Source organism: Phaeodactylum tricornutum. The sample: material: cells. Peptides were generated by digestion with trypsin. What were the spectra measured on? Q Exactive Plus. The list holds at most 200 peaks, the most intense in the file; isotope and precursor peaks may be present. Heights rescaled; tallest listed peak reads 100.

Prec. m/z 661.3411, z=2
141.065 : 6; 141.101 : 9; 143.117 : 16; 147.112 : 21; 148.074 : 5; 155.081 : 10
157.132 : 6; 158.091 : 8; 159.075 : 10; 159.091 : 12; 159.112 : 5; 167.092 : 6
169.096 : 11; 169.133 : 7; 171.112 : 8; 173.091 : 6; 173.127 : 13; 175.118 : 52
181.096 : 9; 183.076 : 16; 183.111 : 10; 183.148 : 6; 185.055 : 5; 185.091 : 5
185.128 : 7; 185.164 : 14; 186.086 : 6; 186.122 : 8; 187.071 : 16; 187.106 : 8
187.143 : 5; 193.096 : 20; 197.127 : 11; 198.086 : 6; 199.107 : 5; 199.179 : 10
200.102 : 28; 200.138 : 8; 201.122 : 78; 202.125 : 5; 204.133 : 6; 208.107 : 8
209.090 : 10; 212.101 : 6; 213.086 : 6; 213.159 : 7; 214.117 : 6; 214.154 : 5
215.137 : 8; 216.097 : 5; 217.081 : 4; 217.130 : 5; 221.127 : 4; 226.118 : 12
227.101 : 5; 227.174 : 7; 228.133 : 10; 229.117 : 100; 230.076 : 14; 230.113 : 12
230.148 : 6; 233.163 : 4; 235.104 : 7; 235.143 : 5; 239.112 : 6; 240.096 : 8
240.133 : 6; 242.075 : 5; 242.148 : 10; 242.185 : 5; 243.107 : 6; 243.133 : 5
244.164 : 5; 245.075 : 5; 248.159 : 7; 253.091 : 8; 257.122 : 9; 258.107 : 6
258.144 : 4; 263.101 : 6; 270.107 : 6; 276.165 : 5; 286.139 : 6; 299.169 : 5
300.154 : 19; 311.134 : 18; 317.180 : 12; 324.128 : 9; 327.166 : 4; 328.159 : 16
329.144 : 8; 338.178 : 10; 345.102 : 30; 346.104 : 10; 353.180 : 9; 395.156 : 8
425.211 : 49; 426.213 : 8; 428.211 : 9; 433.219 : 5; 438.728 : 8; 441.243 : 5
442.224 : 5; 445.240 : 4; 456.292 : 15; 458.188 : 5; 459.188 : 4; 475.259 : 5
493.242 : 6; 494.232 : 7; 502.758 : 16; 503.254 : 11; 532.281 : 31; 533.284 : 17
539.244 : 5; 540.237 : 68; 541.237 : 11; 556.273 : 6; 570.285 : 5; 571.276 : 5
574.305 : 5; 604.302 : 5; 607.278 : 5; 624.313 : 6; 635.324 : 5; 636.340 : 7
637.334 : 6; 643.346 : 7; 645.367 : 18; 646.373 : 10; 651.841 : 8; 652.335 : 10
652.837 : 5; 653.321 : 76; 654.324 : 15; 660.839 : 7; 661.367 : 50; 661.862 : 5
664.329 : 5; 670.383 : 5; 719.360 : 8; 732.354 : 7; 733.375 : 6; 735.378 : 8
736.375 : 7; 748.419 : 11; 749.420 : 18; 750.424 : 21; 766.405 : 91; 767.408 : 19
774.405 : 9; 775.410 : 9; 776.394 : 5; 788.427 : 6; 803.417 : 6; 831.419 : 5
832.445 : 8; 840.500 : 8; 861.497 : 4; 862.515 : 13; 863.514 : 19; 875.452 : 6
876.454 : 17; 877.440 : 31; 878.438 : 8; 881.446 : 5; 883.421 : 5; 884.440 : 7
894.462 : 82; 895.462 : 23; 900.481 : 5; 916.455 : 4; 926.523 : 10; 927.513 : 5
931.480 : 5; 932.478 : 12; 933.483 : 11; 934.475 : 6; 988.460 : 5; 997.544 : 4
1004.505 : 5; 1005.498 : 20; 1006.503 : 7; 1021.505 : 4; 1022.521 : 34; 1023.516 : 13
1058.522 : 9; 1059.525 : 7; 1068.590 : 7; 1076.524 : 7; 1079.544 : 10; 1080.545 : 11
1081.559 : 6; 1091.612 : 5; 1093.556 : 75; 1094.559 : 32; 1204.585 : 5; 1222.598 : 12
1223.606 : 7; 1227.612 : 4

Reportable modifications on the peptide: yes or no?
No, nothing to report.

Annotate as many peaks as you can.
229.12: b2, 766.41: y6, 894.46: y7, 201.12: a2, 653.32: y5, 1093.56: y9, 540.24: y4, 175.12: y1, 425.21: y3, 1022.52: y8, 1094.56: y9 isotope, 877.44: y7-NH3, 200.10: AQ internal, 895.46: y7 isotope, 1005.50: y8-NH3, 767.41: y6 isotope, 300.15: b3, 311.13: EAQ-H2O internal, 876.45: y7-H2O, 502.76: y8-H2O²⁺, 328.16: AQQ internal, 654.32: y5 isotope, 1023.52: y8 isotope, 1222.60: y10, 541.24: y4 isotope, 652.34: precursor-H2O²⁺, 242.15: QL internal, 199.18: LI-CO internal, 338.18: y2, 428.21: b4, 257.12: QQ internal, 329.14: EAQ internal, 158.09: y1-NH3, 438.73: y7-H2O²⁺, 878.44: y7-NH3 isotope, 426.21: y3 isotope, 1006.50: y8-NH3 isotope, 1223.61: y10 isotope, 1076.52: y9-NH3, 227.17: LI internal, 556.27: b5, 441.24: AQQL internal, 652.84: precursor-H2O²⁺ isotope, 202.13: a2 isotope, 214.15: QL-CO internal, 1204.59: y10-H2O, 1004.51: y8-H2O, 539.24: b5-NH3, 327.17: y5²⁺

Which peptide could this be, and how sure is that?
VEAQQLIDSYR (99%)

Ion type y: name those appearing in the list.
y1, y2, y3, y4, y5, y6, y7, y8, y9 and y10.

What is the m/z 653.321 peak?
The signal at m/z 653.321 is annotated y5: the last 5 residues (IDSYR), charge 1+.

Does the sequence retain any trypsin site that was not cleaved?
No missed cleavages.

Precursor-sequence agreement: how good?
Error in ppm: +0.2 (calculated m/z 661.3410).